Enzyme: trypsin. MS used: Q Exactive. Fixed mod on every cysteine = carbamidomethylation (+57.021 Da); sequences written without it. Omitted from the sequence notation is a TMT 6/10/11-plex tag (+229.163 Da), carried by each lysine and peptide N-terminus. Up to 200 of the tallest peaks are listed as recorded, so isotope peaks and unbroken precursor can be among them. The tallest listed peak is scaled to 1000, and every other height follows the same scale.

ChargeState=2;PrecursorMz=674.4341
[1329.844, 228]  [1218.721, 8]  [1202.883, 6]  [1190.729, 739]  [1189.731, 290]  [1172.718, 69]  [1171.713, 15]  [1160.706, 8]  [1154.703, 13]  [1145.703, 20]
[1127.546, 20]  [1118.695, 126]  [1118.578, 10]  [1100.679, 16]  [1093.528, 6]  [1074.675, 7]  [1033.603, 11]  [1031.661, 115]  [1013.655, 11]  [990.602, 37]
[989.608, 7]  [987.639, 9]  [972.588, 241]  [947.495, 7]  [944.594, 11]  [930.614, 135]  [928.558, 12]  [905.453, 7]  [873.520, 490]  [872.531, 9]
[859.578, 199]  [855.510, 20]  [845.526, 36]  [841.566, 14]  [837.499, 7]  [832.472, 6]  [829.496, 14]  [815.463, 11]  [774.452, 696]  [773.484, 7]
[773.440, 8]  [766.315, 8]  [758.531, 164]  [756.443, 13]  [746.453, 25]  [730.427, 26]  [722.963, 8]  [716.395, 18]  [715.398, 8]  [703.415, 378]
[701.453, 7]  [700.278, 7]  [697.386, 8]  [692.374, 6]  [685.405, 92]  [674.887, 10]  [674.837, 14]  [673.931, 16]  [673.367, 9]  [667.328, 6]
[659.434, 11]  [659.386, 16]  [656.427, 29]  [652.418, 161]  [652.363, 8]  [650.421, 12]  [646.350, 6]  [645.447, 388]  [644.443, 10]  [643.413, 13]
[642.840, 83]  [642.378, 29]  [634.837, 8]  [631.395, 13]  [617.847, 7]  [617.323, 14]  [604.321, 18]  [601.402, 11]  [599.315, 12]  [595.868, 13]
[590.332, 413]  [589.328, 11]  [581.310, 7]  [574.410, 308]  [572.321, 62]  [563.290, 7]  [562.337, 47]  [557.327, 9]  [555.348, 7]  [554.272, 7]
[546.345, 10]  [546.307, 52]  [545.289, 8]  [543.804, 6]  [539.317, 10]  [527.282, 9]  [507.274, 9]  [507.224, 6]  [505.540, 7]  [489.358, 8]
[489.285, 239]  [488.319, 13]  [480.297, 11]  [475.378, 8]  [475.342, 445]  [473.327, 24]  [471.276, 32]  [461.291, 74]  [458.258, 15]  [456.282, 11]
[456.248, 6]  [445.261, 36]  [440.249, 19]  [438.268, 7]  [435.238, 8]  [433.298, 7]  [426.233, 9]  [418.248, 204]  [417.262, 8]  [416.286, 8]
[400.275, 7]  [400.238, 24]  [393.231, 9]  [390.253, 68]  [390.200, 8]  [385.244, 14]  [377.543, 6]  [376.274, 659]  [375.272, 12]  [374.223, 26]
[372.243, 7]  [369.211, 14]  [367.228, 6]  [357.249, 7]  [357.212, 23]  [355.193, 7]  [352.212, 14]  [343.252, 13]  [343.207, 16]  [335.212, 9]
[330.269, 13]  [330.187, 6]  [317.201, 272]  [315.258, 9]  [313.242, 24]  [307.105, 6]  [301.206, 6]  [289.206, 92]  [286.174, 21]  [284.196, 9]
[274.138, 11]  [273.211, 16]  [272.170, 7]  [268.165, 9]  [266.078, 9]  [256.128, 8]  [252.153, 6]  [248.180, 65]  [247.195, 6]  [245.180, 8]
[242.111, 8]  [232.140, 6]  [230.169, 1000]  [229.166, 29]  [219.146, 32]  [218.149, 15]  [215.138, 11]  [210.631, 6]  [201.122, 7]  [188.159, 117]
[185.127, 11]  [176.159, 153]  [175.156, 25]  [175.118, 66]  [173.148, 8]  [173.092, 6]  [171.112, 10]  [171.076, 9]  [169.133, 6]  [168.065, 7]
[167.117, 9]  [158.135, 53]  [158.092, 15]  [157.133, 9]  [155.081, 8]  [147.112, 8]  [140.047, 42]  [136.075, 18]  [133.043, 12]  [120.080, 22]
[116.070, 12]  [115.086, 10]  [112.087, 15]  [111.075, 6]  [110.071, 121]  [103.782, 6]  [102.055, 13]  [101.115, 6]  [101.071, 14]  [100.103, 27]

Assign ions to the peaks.
y1 376.274 | y2 475.342 | y3 574.410 | y4 645.447 | y5 758.531 | y6 859.578 | y7 930.614 | y8 1031.661 | b1 317.201 | b2 418.248 | b3 489.285 | b4 590.332 | b5 703.415 | b6 774.452 | b7 873.520 | b8 972.588 | y6-H2O 841.566 | y8-H2O 1013.655 | b2-H2O 400.238 | b3-H2O 471.276 | b4-H2O 572.321 | b5-H2O 685.405 | b6-H2O 756.443 | b7-H2O 855.510 | a1 289.206 | a2 390.253 | a3 461.291 | a4 562.337 | a6 746.453 | a7 845.526 | a8 944.594 | internal-TA-H2O 155.081 | internal-LA-CO 157.133 | internal-AV 171.112 | internal-TA 173.092 | internal-LA 185.127 | internal-TL 215.138 | internal-TAT-H2O 256.128 | internal-ATL-H2O 268.165 | internal-TAT 274.138 | internal-LAV 284.196 | internal-ATL 286.174 | internal-ATLA 357.212 | internal-TLAV 385.244 | whole tag 230.169

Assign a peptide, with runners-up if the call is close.
STATLAVVK 0.99

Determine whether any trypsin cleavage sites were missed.
Zero.

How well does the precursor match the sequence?
A theoretical m/z of 674.4342 puts the error at -0.2 ppm.